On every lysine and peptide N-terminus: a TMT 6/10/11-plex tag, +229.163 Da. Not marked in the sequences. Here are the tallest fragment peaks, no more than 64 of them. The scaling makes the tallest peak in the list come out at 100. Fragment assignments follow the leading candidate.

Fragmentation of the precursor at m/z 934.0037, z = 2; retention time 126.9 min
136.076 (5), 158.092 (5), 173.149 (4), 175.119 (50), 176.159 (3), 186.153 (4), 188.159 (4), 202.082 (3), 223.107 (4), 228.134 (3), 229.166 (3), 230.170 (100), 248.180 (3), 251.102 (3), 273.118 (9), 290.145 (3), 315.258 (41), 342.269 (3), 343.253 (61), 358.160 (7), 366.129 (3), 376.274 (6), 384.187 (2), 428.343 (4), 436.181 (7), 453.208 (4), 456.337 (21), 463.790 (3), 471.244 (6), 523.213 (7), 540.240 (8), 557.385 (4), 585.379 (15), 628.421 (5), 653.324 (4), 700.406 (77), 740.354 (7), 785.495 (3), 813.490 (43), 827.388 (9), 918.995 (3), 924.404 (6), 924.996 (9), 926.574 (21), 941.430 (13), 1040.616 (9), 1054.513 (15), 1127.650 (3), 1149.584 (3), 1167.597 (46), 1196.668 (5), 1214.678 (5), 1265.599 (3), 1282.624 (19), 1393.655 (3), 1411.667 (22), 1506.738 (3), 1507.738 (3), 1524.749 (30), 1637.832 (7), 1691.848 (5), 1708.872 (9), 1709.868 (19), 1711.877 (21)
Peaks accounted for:
175.12 y(1) +R
290.15 y(2) +D
453.21 y(3) +Y
540.24 y(4) +S
653.32 y(5) +I
740.35 y(6) +S
827.39 y(7) +S
941.43 y(8) +N
1054.51 y(9) +I
1167.60 y(10) +I
1282.62 y(11) +D
1411.67 y(12) +E
1524.75 y(13) +I
343.25 b(1) +I
456.34 b(2) +I
585.38 b(3) +E
700.41 b(4) +D
813.49 b(5) +I
926.57 b(6) +I
1040.62 b(7) +N
1127.65 b(8) +S
1214.68 b(9) +S
158.09 y(1)-17
273.12 y(2)-17
436.18 y(3)-17
523.21 y(4)-17
924.40 y(8)-17
1149.58 y(10)-18
1265.60 y(11)-17
1393.66 y(12)-18
1506.74 y(13)-18
1196.67 b(9)-18
315.26 a(1)
428.34 a(2)
557.39 a(3)
785.50 a(5)
925.00 precursor-18^2
202.08 internal NS
223.11 internal SY-28
228.13 internal IN
251.10 internal SY
358.16 internal IED
366.13 internal SYD
471.24 internal IEDI
136.08 imm. Y
230.17 cleaved tag
1507.74 y(13)-18 M+1
Rank 1: IIEDIINSSISYDR, 0.99
Mods: only the fixed ones; Calculated monoisotopic mass: 1865.9937 Da; Error: -0.5 ppm; Share of listed intensity explained: 88%; Cleavages seen: 13 of 13

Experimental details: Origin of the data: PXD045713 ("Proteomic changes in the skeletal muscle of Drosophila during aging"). This one is from Drosophila melanogaster. Experimental condition: run type: fraction series; strain: w1118; material: thorax (skeletal muscle), male; mixed conditions: age 1 week and 8 weeks; fraction: 1. Digest: trypsin. Acquisition details: instrument Orbitrap Fusion, fragmentation HCD.